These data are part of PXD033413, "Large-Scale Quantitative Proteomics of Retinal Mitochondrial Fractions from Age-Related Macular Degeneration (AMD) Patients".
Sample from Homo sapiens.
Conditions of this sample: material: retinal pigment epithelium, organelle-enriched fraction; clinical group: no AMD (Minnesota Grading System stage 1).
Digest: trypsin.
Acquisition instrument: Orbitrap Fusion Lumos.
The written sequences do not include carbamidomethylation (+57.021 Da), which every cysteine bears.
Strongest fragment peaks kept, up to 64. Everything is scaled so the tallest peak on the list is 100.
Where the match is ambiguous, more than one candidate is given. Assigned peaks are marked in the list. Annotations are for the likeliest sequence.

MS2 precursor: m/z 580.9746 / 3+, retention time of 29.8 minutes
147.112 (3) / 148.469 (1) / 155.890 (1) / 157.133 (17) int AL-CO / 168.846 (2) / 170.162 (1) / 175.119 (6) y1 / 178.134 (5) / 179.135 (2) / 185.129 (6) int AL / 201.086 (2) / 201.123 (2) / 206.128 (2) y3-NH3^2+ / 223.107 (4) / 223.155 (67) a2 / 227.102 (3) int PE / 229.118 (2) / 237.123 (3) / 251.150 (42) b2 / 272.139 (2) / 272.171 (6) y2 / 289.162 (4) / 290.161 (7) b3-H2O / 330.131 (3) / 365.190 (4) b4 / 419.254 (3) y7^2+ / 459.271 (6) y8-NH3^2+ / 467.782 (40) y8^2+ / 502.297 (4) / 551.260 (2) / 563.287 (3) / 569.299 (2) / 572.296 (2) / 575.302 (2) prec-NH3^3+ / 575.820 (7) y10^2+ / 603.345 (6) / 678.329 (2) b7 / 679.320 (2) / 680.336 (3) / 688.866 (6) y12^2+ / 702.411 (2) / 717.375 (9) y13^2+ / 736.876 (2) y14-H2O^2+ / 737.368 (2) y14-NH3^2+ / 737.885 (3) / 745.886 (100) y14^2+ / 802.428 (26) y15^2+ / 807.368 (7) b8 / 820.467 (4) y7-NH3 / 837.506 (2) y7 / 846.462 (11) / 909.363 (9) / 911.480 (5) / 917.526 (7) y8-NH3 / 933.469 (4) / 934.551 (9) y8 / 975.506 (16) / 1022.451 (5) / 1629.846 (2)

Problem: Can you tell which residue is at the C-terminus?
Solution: It is arginine (R).

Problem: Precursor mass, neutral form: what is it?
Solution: 1739.902 Da, calculated as (m/z − 1.00728) × 3.

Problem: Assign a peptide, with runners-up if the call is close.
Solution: HIGGPESEPPQALRPR
Reliability: 0.99
Not ruled out: none